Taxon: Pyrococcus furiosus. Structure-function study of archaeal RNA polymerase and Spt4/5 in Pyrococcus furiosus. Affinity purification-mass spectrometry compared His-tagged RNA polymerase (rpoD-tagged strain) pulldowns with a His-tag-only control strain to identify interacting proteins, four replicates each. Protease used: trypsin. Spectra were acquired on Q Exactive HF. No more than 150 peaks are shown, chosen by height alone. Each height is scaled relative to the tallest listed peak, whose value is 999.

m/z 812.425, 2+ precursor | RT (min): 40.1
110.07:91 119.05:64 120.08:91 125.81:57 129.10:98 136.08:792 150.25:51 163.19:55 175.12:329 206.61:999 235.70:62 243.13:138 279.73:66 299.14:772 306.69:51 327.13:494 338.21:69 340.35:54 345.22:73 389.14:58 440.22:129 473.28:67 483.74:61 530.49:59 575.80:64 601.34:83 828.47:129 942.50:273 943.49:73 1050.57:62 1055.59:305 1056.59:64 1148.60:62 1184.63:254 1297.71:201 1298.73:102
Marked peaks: 136.08 is imm Y, 299.14 is a2, 327.13 is b2, 175.12 is y1, 1055.59 is y9, 942.50 is y8, 1184.63 is y10, 1297.71 is y11, 243.13 is int. LE, 828.47 is y7, 440.22 is b3, 601.34 is y5, 345.22 is y3, 473.28 is y4, 1056.59 is y9 isotope
Peptide call: YYLELNNLQQAVR, strong
Modified residues: none; Molecular formula: C73H114N20O22; Backbone bonds with an ion: 9 of 12; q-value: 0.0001; Observed mass: 1622.835 Da